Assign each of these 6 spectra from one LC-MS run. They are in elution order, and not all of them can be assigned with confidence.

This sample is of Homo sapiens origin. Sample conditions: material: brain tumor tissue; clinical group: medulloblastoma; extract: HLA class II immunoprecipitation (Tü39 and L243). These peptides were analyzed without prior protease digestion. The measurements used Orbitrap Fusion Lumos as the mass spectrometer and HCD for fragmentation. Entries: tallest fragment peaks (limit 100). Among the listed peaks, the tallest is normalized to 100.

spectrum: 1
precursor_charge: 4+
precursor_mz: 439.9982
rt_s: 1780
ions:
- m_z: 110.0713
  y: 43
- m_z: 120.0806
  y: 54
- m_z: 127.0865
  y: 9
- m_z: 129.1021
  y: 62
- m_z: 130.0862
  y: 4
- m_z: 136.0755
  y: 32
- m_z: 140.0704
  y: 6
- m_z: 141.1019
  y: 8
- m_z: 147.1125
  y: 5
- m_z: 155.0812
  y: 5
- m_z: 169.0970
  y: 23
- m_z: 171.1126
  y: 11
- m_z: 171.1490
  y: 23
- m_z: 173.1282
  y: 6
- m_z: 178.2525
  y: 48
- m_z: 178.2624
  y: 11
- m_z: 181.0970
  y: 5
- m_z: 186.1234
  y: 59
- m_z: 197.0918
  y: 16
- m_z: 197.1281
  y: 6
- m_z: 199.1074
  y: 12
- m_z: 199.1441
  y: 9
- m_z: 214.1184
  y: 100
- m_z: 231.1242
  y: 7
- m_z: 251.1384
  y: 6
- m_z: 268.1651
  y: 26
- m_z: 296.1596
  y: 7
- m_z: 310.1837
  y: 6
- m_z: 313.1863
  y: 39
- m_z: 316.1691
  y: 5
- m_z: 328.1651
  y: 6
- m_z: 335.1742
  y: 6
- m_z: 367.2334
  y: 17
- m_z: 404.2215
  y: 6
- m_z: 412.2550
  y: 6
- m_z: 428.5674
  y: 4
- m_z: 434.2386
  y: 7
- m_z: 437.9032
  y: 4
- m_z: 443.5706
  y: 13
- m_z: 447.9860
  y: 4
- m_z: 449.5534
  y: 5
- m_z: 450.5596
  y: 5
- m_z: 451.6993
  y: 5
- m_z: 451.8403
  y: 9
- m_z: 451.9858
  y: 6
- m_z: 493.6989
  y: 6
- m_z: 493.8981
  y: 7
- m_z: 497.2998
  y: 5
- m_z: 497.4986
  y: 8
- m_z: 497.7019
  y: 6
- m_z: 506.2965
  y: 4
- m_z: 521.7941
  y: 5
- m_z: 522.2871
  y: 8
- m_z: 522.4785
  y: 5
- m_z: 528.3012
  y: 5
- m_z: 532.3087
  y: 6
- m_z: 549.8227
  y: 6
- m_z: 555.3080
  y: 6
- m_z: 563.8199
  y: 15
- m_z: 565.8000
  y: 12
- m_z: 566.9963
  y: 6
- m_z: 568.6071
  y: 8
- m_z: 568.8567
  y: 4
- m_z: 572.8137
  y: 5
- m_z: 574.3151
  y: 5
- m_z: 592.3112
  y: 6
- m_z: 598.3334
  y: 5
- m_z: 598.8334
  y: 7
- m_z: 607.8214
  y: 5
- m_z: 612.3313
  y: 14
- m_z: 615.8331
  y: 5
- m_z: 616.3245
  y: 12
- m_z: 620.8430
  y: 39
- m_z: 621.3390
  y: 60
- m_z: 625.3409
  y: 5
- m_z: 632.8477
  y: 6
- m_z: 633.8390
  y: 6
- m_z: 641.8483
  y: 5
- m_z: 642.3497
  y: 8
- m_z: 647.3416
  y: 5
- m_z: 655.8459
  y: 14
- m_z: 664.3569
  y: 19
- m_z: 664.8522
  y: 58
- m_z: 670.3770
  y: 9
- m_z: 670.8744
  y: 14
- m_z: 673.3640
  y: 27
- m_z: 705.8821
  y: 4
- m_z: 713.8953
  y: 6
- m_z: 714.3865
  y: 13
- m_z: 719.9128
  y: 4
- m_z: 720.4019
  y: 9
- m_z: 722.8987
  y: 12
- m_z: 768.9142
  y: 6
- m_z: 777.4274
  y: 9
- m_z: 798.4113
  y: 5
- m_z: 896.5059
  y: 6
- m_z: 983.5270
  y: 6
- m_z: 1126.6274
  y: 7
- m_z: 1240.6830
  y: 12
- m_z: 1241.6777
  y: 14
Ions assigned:
120.0806	immonium F
171.1126	b2
1126.6274	b13
412.2550	b5
574.3151	y6
Ranked matches: {"AVAGLPALGFTGAGIAANSV": 0.30, "other": 0.70}

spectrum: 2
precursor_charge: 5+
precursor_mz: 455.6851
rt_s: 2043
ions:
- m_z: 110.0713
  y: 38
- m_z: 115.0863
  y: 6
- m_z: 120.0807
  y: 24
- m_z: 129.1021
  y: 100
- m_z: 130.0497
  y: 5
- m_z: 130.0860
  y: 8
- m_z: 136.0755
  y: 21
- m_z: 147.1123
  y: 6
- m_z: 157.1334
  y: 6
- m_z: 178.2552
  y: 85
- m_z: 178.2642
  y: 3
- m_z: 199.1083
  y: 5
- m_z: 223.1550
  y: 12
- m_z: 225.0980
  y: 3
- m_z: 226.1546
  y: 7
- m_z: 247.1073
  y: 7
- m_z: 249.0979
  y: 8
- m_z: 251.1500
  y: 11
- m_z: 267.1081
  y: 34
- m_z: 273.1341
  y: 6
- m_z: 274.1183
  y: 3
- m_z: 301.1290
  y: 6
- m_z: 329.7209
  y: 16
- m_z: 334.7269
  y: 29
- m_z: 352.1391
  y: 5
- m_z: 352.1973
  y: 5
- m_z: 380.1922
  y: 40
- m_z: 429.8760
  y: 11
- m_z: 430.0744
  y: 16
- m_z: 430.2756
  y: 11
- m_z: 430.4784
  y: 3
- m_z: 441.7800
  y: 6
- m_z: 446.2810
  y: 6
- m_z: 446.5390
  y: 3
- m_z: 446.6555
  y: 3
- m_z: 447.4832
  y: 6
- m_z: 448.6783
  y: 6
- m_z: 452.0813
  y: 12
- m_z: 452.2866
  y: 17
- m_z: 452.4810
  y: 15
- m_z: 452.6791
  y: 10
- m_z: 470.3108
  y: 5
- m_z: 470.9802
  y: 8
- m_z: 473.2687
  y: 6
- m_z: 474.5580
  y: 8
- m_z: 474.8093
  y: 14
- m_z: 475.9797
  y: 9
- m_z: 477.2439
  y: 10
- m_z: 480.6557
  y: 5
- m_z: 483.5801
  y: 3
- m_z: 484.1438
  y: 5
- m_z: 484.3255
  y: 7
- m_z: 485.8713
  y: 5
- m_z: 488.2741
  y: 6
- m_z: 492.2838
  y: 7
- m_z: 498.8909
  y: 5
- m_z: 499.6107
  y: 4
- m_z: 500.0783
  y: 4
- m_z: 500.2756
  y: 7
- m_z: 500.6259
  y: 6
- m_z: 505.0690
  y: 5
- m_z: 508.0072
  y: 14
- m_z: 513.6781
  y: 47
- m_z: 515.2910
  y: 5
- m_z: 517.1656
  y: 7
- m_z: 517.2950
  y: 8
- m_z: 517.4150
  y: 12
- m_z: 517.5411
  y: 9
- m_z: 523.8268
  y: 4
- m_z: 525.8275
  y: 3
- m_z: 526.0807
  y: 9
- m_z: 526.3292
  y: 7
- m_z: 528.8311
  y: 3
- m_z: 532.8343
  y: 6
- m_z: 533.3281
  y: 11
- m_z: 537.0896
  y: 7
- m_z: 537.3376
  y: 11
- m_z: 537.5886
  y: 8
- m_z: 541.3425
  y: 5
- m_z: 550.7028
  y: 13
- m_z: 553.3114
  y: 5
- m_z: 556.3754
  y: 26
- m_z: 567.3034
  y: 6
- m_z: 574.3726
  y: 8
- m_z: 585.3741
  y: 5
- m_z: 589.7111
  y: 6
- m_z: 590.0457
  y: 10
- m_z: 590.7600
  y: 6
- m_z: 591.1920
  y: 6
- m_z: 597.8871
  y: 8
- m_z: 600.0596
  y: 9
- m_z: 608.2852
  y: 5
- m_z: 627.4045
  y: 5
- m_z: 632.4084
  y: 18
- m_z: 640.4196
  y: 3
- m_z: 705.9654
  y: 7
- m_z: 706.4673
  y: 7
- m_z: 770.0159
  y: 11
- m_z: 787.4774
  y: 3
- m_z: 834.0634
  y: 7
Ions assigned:
129.1021	y1-H2O
513.6781	y12+++
380.1922	b3
110.0713	immonium H
267.1081	b2
556.3754	y13+++
632.4084	y15+++
329.7209	y5++
430.0744	y17^5 iso1
452.0813	precursor-H2O^5
770.0159	y12++
429.8760	y17^5
430.2756	y17^5 iso2
477.2439	b4
600.0596	y14+++
475.9797	y11+++
249.0979	b2-H2O
130.0860	y1-NH3
834.0634	y13++
147.1123	y1
441.7800	y7-H2O++
473.2687	b8-NH3++
608.2852	b5
130.0497	b1
352.1973	a3
787.4774	y6
430.4784	y17^5 iso3
Ranked matches: {"(+42.01)-SHLPMKLLRKKIEKRNLK": 0.99}
Molecular formula: C102H184N32O24S
From protein: ATP-dependent RNA helicase DDX18 (DDX18, Q9NVP1)

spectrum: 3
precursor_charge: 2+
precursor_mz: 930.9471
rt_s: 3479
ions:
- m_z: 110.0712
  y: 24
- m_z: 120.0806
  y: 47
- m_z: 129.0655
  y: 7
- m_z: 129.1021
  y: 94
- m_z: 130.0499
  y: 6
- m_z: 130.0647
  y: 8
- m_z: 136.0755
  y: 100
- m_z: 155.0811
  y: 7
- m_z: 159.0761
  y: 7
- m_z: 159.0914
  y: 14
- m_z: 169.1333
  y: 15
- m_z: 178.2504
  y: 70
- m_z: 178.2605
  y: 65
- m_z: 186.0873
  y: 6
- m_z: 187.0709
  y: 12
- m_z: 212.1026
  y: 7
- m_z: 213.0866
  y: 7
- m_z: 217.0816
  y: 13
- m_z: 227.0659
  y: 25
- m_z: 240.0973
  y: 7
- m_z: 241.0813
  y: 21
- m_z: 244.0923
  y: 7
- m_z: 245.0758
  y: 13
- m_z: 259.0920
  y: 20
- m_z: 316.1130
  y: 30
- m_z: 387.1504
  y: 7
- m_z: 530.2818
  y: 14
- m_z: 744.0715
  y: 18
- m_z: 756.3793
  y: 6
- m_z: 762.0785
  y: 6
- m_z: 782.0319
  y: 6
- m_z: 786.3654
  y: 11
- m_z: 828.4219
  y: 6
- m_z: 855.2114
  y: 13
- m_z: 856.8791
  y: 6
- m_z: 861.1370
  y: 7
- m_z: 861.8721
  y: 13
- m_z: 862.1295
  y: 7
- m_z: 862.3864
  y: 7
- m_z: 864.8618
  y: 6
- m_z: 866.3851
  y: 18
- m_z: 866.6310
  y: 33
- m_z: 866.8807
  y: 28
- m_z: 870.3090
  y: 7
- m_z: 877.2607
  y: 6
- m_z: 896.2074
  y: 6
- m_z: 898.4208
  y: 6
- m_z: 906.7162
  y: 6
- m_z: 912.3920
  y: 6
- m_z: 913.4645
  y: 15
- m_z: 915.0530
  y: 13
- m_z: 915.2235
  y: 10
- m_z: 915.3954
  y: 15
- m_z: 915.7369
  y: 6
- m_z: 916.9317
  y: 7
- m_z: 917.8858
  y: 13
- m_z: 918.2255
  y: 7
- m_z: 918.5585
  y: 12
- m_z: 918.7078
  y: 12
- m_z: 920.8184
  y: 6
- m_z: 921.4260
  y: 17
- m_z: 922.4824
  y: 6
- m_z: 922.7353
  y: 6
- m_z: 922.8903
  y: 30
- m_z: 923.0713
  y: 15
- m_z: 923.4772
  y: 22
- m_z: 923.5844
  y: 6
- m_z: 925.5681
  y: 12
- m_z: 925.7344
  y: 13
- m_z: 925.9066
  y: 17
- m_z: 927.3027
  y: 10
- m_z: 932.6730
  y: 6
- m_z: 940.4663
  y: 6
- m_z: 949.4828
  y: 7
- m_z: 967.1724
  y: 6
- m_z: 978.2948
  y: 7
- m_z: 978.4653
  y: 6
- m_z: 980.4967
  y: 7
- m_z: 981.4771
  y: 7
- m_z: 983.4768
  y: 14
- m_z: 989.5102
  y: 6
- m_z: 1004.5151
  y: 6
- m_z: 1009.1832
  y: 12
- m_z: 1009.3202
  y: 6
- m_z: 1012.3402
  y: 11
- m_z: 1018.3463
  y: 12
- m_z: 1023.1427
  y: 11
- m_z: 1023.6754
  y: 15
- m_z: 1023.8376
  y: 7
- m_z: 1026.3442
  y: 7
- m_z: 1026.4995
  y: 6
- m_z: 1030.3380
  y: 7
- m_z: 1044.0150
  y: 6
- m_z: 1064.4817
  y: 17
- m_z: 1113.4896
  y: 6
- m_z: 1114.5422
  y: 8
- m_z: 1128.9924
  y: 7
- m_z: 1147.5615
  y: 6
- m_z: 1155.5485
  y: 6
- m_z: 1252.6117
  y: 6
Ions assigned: no ion series assigned
Ranked matches: unknown

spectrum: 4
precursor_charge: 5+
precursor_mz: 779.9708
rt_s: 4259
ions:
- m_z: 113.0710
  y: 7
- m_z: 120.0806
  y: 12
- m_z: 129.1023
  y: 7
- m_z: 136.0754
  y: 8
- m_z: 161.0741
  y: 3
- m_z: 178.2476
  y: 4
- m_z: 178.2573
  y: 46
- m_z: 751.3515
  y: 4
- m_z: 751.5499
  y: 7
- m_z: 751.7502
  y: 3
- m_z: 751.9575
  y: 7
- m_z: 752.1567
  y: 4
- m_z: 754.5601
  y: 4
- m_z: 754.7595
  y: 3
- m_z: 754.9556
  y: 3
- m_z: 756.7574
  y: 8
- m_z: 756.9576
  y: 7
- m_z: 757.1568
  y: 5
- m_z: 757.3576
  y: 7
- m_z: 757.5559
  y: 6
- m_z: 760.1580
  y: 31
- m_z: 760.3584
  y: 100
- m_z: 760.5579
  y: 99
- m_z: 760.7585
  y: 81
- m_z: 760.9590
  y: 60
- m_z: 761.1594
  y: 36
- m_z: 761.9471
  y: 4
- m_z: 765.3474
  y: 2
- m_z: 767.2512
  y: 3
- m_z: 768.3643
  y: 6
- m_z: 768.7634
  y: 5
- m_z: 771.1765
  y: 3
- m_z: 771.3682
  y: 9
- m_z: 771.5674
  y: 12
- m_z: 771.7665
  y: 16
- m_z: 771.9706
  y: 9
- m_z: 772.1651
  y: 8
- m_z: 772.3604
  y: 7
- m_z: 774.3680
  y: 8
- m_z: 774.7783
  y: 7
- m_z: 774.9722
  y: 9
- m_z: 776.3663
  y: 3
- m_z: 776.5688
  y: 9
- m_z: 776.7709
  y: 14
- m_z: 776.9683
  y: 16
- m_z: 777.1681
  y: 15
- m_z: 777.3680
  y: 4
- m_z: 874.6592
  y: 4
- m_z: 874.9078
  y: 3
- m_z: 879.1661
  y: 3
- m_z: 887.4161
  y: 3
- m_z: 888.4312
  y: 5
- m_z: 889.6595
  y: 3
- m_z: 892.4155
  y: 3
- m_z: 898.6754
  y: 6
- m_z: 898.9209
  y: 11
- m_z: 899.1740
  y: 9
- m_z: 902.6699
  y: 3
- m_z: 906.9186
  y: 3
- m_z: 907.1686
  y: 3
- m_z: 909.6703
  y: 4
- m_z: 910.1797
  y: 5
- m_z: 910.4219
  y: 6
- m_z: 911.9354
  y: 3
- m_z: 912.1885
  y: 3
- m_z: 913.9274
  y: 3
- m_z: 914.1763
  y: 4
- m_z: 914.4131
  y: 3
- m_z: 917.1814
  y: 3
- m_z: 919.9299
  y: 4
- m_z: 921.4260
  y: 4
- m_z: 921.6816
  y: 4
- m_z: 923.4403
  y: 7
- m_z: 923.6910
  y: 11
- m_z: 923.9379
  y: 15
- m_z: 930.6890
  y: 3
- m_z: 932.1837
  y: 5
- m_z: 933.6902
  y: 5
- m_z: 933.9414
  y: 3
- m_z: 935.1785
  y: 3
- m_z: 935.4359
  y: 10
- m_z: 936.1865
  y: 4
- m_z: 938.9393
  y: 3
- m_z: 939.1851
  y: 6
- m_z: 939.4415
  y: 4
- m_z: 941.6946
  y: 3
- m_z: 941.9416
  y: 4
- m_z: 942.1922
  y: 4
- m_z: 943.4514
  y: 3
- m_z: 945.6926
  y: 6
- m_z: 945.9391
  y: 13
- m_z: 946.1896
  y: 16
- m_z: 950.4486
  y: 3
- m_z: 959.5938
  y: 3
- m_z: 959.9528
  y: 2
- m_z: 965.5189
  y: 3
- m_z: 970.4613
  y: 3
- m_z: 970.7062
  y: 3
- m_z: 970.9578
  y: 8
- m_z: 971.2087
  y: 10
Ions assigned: no ion series assigned
Ranked matches: no confident match

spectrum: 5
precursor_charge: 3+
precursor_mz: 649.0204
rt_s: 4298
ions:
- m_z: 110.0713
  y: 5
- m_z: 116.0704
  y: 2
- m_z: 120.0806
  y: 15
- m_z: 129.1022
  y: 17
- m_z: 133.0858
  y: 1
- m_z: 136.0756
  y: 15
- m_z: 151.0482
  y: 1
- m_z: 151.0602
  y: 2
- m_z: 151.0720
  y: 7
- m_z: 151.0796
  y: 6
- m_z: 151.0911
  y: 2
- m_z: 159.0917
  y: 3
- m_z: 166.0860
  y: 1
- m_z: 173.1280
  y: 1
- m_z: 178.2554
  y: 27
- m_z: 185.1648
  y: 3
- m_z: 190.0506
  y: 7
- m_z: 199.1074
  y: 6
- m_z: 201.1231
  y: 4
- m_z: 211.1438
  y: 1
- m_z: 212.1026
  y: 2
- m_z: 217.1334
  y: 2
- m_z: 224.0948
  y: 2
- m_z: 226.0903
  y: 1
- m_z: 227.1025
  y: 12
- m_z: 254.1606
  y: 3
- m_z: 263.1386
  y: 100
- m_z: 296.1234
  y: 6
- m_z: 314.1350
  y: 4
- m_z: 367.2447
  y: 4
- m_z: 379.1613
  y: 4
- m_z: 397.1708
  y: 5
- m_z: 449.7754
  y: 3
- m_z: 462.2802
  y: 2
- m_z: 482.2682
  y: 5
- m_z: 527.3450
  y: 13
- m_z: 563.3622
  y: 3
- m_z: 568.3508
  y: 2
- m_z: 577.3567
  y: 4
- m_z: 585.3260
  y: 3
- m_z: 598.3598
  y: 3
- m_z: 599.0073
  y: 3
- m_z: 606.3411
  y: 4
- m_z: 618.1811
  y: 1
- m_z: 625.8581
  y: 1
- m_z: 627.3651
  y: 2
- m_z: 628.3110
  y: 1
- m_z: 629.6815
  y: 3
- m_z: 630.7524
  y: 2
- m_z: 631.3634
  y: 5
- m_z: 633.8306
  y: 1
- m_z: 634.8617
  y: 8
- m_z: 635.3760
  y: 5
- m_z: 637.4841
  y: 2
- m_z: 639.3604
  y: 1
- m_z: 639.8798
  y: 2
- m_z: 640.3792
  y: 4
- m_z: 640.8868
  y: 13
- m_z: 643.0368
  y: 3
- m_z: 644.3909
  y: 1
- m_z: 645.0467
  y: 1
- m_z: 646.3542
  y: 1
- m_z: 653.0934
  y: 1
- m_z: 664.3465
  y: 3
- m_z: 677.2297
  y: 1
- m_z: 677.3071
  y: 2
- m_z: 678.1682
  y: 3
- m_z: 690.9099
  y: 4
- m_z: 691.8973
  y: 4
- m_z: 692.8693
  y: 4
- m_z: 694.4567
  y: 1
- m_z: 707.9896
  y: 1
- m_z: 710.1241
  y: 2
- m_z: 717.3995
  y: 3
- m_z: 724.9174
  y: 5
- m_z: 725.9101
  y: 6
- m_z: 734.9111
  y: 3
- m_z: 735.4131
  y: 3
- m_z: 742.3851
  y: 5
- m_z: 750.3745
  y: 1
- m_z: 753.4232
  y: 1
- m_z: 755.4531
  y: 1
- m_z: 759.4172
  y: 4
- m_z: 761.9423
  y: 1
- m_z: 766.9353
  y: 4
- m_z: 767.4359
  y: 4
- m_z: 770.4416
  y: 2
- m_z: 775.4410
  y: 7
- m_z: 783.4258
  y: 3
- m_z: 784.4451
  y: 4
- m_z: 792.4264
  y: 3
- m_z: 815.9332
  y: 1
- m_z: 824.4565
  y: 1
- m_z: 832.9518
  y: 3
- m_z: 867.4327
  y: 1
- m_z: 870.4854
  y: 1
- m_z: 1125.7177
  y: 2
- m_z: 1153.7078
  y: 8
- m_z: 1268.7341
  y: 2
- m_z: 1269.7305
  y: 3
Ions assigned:
263.1386	y2
120.0806	immonium F
136.0756	immonium Y
634.8617	b11++
296.1234	internal PES-H2O
742.3851	b6
482.2682	b4
367.2447	internal PRL
314.1350	internal PES
585.3260	b10++
1269.7305	b11 iso1
832.9518	b15-H2O++
1268.7341	b11
677.3071	y6
625.8581	b11-H2O++
755.4531	internal PRLPYK
870.4854	b7
166.0860	y1
Ranked matches: {"DPRLPYKVLSVPESTPF": 0.90}
Molecular formula: C91H141N21O26
From protein: Ubiquitin-fold modifier 1 (UFM1, P61960)

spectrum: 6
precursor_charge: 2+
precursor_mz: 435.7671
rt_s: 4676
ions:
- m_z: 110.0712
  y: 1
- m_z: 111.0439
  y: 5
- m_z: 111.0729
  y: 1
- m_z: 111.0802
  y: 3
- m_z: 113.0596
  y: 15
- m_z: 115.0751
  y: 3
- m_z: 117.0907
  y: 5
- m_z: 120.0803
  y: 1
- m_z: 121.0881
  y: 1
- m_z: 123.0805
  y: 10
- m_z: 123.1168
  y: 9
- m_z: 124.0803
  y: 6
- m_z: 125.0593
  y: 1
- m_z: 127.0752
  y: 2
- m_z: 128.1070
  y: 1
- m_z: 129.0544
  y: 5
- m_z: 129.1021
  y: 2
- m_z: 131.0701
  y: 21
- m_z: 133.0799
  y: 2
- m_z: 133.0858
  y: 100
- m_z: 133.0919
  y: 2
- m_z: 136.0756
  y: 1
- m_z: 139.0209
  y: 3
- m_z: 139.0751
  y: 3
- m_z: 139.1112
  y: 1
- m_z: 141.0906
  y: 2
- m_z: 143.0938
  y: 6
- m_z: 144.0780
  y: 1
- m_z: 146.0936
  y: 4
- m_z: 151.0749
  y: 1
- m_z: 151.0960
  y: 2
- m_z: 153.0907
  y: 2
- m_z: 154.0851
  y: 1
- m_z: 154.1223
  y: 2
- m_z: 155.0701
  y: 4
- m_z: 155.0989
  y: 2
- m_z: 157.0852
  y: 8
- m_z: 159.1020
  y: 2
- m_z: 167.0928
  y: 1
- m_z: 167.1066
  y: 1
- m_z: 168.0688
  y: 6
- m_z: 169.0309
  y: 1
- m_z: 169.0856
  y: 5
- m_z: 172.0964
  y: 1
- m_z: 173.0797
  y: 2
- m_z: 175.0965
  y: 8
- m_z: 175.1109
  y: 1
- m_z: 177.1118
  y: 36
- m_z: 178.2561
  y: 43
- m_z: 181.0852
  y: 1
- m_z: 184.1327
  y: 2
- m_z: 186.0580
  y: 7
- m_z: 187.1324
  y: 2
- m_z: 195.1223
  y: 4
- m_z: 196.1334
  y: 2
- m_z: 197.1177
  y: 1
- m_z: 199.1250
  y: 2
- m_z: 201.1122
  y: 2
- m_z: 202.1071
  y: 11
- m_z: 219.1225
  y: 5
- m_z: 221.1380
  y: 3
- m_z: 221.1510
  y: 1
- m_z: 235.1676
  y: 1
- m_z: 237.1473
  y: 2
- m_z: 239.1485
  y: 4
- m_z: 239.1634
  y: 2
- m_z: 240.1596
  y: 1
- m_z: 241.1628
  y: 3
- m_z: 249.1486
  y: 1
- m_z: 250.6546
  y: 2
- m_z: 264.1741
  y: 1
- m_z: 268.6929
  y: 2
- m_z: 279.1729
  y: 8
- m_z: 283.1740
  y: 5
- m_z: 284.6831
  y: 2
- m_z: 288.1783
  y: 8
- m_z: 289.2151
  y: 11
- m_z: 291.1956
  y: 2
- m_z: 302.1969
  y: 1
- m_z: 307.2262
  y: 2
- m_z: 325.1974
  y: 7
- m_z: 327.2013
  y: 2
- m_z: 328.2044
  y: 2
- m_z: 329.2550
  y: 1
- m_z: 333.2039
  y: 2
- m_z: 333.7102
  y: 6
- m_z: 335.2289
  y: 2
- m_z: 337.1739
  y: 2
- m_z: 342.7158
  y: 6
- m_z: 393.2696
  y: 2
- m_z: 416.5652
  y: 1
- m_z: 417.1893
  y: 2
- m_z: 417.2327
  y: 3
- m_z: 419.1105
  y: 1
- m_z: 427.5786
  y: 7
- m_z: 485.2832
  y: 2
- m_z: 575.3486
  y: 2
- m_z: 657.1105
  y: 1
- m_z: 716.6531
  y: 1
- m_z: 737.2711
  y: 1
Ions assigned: no ion series assigned
Ranked matches: unidentified